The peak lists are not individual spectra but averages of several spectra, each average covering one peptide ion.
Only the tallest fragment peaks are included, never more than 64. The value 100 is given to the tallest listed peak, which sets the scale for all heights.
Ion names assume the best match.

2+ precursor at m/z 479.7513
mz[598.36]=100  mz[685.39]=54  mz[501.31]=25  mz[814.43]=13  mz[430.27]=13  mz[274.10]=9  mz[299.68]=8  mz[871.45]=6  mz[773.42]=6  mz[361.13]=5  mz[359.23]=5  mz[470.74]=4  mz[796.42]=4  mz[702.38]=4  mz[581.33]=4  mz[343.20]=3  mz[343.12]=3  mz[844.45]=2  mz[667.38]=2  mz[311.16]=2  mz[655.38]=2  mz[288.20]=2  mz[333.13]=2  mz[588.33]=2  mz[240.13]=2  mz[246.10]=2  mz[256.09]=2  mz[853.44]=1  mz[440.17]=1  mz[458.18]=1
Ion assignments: 288.20 -> y2 +LR, 359.23 -> y3 +A, 430.27 -> y4 +A, 501.31 -> y5 +A, 598.36 -> y6 +P, 299.68 -> y6++, 685.39 -> y7 +S, 343.20 -> y7++, 814.43 -> y8 +E, 871.45 -> y9 +G, 274.10 -> b3 +SGE, 361.13 -> b4 +S, 458.18 -> b5 +P, 581.33 -> y6-NH3, 667.38 -> y7-H2O, 796.42 -> y8-H2O, 853.44 -> y9-H2O, 256.09 -> b3-H2O, 343.12 -> b4-H2O, 440.17 -> b5-H2O, 246.10 -> a3, 333.13 -> a4, 470.74 -> precursor-H2O++, 240.13 -> internal-PAA, 311.16 -> internal-PAAA
Possible identities: {"SGESPAAALR": "firm"}
Modified residues: none | Molecular formula: C39H67N13O15 | Explained intensity: 94% | Order not fixed by the main ion series: L9-R10

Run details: The sample comes from Zea mays. Precursor fragmentation: CID.